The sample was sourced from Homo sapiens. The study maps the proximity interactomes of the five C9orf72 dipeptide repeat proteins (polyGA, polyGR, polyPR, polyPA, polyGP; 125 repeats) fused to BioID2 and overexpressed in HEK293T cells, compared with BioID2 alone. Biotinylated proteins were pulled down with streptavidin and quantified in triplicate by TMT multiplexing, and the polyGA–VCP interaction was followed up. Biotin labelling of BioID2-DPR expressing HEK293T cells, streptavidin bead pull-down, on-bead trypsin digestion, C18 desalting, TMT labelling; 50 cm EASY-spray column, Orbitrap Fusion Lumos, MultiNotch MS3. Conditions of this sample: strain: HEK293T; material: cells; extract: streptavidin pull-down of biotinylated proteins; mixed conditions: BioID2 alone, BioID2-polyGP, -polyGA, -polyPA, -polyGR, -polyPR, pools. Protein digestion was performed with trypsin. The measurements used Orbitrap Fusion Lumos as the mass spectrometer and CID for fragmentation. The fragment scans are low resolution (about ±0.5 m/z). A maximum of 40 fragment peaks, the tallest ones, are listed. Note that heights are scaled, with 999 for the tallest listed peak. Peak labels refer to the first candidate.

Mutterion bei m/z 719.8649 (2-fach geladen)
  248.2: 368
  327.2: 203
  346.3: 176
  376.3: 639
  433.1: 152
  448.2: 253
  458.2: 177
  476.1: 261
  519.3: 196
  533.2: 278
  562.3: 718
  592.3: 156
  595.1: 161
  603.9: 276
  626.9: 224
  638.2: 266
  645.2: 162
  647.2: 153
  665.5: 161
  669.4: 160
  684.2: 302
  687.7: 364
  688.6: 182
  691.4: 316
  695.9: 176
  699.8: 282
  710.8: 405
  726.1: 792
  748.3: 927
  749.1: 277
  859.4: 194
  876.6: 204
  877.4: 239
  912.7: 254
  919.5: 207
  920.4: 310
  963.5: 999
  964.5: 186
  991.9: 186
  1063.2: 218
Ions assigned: [(963.5, "y(6)+"), (748.3, "b(8)+ or y(4)+"), (562.3, "y(2)+"), (376.3, "y(1)+"), (710.8, "parent-H2O++"), (691.4, "y(3)+"), (603.9, "y(9)++"), (476.1, "b(5)+"), (448.2, "a(5)+"), (877.4, "b(9)+"), (876.6, "y(5)+"), (859.4, "b(9)-H2O+"), (964.5, "y(6)+ 13C"), (458.2, "b(5)-H2O+")]
Interpretation: MTSGVSQGEWK[TMT6plex]
Confidence: very high
Other contenders: nothing close
Modified residues: a TMT 6/10/11-plex tag on K11
Calculated monoisotopic mass: 1437.7125 Da
Bond coverage: 6 of 10